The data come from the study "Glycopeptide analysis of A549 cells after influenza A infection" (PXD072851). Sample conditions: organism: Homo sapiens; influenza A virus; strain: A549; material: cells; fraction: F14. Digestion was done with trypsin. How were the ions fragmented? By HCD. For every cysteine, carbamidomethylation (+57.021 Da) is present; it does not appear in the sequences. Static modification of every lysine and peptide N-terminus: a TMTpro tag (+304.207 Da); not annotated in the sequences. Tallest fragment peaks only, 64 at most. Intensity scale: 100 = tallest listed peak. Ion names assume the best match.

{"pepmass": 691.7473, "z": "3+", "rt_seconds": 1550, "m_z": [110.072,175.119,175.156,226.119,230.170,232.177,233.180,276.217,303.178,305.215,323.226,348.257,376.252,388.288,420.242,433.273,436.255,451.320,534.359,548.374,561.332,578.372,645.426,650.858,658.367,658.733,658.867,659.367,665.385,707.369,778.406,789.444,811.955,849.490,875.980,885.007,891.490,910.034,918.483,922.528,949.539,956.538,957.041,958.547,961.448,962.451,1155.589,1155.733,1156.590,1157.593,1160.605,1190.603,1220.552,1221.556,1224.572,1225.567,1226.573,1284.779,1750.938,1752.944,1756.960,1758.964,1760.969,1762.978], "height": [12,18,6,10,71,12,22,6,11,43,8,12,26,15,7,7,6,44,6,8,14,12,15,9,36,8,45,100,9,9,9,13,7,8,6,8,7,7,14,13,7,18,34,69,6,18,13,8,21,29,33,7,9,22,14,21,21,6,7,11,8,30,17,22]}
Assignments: 451.32 = y1; 1155.73 = y5; 578.37 = y5++; 1284.78 = y6; 849.49 = y10++; 376.25 = b1; 433.27 = b2; 561.33 = b3; 789.44 = b5; 918.48 = b6; 1190.60 = b9; 811.96 = b10++; 348.26 = a1; 305.22 = cleaved tag
Candidate peptides:
- AGQEVESGQKK (90%)
Mods: only the fixed ones | Molecular formula: C71[13C]21H156N18[15N]6O28 | Precursor error: +7.4 ppm | Matched intensity: 19% | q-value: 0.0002 | Order not shown by the fragments: E4-V5, S7-Q9